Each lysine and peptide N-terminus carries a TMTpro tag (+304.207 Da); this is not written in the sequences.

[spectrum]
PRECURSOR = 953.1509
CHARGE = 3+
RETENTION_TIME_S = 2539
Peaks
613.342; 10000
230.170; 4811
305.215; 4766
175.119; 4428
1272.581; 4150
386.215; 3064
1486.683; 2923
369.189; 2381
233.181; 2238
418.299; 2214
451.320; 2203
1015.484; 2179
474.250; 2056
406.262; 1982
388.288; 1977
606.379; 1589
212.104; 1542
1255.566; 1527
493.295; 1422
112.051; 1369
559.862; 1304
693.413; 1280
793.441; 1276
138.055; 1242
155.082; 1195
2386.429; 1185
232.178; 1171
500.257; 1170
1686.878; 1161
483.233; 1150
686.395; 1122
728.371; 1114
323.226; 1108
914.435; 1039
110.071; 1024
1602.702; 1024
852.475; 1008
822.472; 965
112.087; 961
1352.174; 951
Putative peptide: TSLSMKDVDQETGEDLNPNR
Match probability: 99%
Other possibilities: n/a
Chemical formula: C106[13C]14H199N29[15N]4O44S
Theoretical neutral mass: 2856.4420 Da
Mass error: -3.9 ppm
Intensity explained: 63%
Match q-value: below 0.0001
Source protein: ATP-dependent RNA helicase DHX8 (DHX8, Q14562)
Position in protein: 331-350
Organism: Homo sapiens
Precursor neutral mass: 2856.431 Da
Order not fixed by the main ion series: M5-D7, V8-D9, Q10-E11, G13-E14, P18-N19
Fragment assignments: immonium R-NH3 = 112.09; y1 = 175.12; NP internal = 212.10; intact tag = 305.22; y3-NH3 = 369.19; y3 = 386.22; b1 = 406.26; y4-NH3 = 483.23; b2 = 493.30; y4 = 500.26; b3 = 606.38; y5 = 613.34; b7(2+) = 686.40; b4 = 693.41; y6 = 728.37; b9(2+) = 793.44; y8 = 914.44; y9 = 1015.48; y11-NH3 = 1255.57; y11 = 1272.58; y13 = 1486.68

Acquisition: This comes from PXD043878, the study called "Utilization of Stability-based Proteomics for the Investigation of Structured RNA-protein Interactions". Material from Homo sapiens was analysed. Experimental condition: strain: LNCaP; material: nuclear lysate. The peptides come from proteins digested with trypsin. These are HCD spectra acquired on Orbitrap Exploris 480.